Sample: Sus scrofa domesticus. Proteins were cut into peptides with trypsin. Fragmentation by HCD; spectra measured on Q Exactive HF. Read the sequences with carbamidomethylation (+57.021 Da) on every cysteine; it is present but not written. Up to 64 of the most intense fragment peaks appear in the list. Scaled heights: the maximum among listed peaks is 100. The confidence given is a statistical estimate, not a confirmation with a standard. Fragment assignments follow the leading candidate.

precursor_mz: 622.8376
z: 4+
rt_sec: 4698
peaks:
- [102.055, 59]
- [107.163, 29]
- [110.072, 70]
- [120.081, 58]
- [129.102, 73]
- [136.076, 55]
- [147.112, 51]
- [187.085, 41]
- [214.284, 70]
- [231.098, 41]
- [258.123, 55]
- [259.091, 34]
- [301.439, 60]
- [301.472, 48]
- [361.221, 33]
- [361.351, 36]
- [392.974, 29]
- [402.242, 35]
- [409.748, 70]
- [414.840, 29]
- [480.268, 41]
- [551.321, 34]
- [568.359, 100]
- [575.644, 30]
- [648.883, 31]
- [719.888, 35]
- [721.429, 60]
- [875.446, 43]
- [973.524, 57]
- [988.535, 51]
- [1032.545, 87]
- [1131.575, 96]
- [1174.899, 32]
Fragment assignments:
m/z 147.112: y1
m/z 568.359: y5
m/z 973.524: y9
m/z 1131.575: y11
m/z 719.888: y14(2+)
m/z 480.268: y14(3+)
m/z 259.091: b2
m/z 129.102: y1-H2O
m/z 551.321: y5-NH3
m/z 1032.545: b10-H2O
m/z 102.055: a1
m/z 231.098: a2
m/z 136.076: imm(Y)
Proposed peptides: {"EEAPSLRPVAPPISAGGYQPRPAK": 0.90}
Precursor error: -0.8 ppm
Explained intensity: 46%
Cleavages seen: 6 of 23
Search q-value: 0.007
Order not fixed by the main ion series: A3-A10, P11-I13, S14-A15, G16-Q19, P20-A23